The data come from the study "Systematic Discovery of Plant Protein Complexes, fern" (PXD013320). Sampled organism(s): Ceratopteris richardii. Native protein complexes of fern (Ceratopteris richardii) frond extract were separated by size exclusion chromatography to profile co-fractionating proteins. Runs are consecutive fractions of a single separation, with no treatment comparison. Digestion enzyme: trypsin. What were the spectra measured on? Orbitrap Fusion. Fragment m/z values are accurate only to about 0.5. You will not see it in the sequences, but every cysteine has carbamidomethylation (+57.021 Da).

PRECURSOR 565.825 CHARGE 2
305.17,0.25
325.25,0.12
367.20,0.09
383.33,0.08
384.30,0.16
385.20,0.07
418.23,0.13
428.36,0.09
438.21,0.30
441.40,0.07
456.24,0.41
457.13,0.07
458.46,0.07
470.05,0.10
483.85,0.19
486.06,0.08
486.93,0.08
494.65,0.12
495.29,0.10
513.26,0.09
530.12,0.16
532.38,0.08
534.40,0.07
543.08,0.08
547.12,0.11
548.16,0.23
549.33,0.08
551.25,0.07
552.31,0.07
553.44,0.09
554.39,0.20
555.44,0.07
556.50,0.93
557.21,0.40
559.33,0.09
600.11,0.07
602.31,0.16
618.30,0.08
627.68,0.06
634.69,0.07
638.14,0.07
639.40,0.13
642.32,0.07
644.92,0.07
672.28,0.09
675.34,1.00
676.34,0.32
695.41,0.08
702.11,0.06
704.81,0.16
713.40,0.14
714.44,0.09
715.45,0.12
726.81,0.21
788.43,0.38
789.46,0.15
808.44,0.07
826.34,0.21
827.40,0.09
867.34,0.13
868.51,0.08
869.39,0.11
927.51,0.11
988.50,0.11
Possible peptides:
#1 AASILGEAITGK (confidence 0.99)
Elemental formula: C49H87N13O17
Theoretical neutral mass: 1129.6343 Da
Explained intensity: 54%
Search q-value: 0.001
Protein: Photosystem II 22 kDa protein, chloroplastic (KP509_36G021200, A0A8T2QA93)
Protein positions: 105-116
Taxon: Ceratopteris richardii
Observed mass: 1129.635 Da
Peptide ends: one end was not made by the enzyme
Ion assignments: y3 305.17; y4 418.23; y6 618.30; y7 675.34; y8 788.43; y10 988.50; b5 456.24; b6 513.26; b7 642.32; b8 713.40; b9 826.34; b10 927.51; b4-H2O 325.25; b5-H2O 438.21; b6-H2O 495.29; b8-H2O 695.41; b9-H2O 808.44; a5 428.36; prec-H2O 2+ 556.50; b5 M+1 457.13; y7 M+1 676.34; y8 M+1 789.46; b9 M+1 827.40